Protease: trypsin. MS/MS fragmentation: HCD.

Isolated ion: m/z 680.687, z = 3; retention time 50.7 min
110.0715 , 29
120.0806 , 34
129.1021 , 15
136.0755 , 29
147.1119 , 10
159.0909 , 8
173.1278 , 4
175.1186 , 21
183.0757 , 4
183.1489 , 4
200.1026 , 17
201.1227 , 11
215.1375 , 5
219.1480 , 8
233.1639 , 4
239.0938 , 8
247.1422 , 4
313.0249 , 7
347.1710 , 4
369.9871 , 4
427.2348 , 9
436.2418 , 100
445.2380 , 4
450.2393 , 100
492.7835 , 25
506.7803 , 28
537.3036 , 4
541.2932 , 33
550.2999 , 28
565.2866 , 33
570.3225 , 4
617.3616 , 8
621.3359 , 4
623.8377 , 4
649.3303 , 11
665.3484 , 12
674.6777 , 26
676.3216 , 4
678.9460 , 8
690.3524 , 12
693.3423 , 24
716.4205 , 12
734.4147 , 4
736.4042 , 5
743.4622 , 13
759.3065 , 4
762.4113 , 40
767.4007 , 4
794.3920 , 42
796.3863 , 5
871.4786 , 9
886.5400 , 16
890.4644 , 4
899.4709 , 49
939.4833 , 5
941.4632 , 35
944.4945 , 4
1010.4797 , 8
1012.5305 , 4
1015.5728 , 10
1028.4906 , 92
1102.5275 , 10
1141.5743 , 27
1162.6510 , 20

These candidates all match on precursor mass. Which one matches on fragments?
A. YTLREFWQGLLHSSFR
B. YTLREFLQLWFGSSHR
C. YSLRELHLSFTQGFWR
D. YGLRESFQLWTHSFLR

The answer is C.

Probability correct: 99%
What each peak is: imm(H) = 110.07, imm(F) = 120.08, imm(Y) = 136.08, imm(W) = 159.09, internal-SL-CO = 173.13, y_1 = 175.12, internal-SL = 201.12, b_7^2 = 450.24, b_8^2 = 506.78, b_9-H2O^2 = 541.29, b_9^2 = 550.30, y_4 = 565.29, a_5 = 621.34, b_5 = 649.33, b_11-H2O^2 = 665.35, p-H2O^3 = 674.68, y_5-NH3 = 676.32, y_5 = 693.34, a_6 = 734.41, b_6 = 762.41, y_6 = 794.39, a_7 = 871.48, b_7 = 899.47, y_7 = 941.46, y_8-H2O = 1010.48, y_8 = 1028.49, y_9 = 1141.57